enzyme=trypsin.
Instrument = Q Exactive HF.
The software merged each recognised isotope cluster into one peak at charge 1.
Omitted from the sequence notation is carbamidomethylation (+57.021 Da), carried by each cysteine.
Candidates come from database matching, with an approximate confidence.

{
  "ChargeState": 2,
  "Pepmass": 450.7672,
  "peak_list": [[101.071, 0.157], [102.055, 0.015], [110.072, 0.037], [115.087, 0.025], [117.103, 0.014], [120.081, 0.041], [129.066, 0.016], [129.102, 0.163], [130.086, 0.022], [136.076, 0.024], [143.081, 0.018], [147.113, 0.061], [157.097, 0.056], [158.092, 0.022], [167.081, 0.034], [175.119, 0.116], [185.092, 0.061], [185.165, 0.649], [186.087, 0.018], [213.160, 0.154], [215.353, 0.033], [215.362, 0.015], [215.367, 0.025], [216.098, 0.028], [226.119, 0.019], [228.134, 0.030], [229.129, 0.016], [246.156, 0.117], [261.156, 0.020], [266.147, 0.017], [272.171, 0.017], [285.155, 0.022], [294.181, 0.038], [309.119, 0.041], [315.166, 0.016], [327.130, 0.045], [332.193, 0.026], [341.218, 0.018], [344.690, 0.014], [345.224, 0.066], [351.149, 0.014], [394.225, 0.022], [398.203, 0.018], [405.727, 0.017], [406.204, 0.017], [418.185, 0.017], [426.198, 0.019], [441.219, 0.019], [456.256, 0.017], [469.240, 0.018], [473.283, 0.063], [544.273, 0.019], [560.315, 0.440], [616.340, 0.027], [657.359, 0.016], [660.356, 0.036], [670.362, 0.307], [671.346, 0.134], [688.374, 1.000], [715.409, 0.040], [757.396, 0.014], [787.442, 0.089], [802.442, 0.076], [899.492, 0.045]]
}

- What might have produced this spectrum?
  LVQSQVAR (firm)

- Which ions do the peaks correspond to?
  175.119 y1, 246.156 y2, 345.224 y3, 473.283 y4, 560.315 y5, 688.374 y6, 344.690 y6++, 787.442 y7, 394.225 y7++, 213.160 b2, 341.218 b3, 158.092 y1-NH3, 229.129 y2-NH3, 456.256 y4-NH3, 670.362 y6-H2O, 671.346 y6-NH3, 185.165 a2, 216.098 QS internal, 228.134 VQ internal, 315.166 VQS internal, 101.071 Imm-Q

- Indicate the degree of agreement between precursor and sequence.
  Theory gives m/z 450.7667; the error is then +1.1 ppm.

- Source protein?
  Lipase maturation factor 2 (LMF2, Q9BU23), residues 539 to 546.

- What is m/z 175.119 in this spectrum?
  For m/z 175.119, the assignment is y1: the last residue (R), charge 1+.

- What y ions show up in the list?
  y1, y2, y3, y4, y5, y6 and y7.